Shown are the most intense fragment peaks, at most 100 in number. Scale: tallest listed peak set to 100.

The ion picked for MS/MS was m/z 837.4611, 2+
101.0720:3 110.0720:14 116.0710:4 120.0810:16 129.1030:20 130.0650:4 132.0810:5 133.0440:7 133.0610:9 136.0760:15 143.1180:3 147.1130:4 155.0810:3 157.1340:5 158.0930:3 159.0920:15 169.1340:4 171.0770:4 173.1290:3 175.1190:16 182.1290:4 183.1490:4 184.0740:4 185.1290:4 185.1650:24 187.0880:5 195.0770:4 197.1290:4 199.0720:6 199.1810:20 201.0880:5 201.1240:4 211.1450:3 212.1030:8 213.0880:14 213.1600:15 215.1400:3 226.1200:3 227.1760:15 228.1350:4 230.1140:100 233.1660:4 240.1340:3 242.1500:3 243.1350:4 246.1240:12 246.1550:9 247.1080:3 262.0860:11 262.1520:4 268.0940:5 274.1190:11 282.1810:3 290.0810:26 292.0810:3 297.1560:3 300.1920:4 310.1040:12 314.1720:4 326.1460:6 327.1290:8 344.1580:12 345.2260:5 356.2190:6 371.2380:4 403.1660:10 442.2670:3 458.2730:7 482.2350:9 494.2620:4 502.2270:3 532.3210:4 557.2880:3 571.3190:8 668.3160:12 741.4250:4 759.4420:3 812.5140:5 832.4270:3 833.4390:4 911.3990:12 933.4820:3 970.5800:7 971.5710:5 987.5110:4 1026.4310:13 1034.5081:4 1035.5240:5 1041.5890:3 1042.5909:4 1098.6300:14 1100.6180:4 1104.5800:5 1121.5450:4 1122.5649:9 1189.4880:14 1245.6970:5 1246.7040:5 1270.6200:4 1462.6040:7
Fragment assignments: [(133.0610, "y1+"), (136.0760, "imm(Y)"), (157.1340, "a2+"), (185.1290, "b2+"), (212.1030, "y2-H2O+"), (213.0880, "y2-NH3+"), (230.1140, "y2+"), (326.1460, "y3-H2O+"), (327.1290, "y3-NH3+"), (344.1580, "y3+"), (442.2670, "b4+"), (494.2620, "b9-H2O++"), (987.5110, "b9-H2O+")]
First choice: ALKEEGIYTVLINPN (confidence 99%)
Formula: C76H124N18O24
Calculated mass: 1672.9036 Da
Precursor mass error: +2.4 ppm
Intensity explained: 24%
Source protein: Multifunctional protein pyr-3 (pyr-3, Q7S8A6)
Organism: Neurospora crassa
Observed mass: 1672.908 Da
Cleavage: one end was not made by the enzyme
Residues the ladder does not order: A1-L2, K3-E4, E5-I12

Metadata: The analysed material came from Neurospora crassa. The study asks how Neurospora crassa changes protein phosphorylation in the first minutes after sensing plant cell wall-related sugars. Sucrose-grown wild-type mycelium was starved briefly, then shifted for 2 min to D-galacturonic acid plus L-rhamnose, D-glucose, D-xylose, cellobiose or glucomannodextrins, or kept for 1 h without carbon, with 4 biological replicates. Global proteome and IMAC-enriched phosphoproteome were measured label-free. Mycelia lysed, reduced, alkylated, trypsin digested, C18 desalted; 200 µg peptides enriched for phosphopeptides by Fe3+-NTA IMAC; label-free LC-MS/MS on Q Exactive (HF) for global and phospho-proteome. Sample details: strain: FGSC 2489; genotype: wild type; medium: Vogel's salts, pre-grown on 2% sucrose; treatment: D-galacturonic acid + L-rhamnose; dose: 1 mM each; time: 2 minute. Protease: trypsin.